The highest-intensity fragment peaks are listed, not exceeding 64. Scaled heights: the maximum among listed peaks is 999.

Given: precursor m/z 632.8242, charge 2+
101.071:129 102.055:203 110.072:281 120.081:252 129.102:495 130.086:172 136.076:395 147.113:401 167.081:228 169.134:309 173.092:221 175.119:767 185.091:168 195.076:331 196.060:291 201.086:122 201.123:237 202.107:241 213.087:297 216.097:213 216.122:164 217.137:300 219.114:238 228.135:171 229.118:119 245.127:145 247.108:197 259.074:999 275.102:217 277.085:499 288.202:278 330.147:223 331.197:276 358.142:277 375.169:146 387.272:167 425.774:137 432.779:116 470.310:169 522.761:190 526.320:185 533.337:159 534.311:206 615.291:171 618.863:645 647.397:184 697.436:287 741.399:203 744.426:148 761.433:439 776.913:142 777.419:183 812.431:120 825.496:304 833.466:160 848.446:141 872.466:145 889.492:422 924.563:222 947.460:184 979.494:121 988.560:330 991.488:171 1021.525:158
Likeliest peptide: EM(+15.99)VQNLM(+15.99)VLR (confidence 99%)
Mods: oxidation on M2 and oxidation on M7 | Elemental formula: C52H93N15O17S2 | Theoretical neutral mass: 1263.6315 Da | Precursor mass error: +1.8 ppm | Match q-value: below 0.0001 | Measured neutral mass: 1263.634 Da | Stretches of unproven order: E1-M2
Peak assignments: {"101.071": "imm Q", "102.055": "a1", "175.119": "y1", "213.087": "b2-CH4SO", "259.074": "b2-H2O", "277.085": "b2", "288.202": "y2", "358.142": "b3-H2O", "375.169": "int. M(+15.99)VQ", "387.272": "y3", "470.310": "y4-CH4SO", "534.311": "y4", "647.397": "y5", "697.436": "y6-CH4SO", "761.433": "y6", "825.496": "y7-CH4SO", "872.466": "y7-NH3", "889.492": "y7", "924.563": "y8-CH4SO", "988.560": "y8"}

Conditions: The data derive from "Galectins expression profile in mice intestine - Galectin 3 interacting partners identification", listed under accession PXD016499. The sample originates from Mus musculus. Sample conditions: strain: C57BL/6; material: jejunum enterocytes. The peptides come from proteins digested with trypsin. Peptide fragmentation: HCD.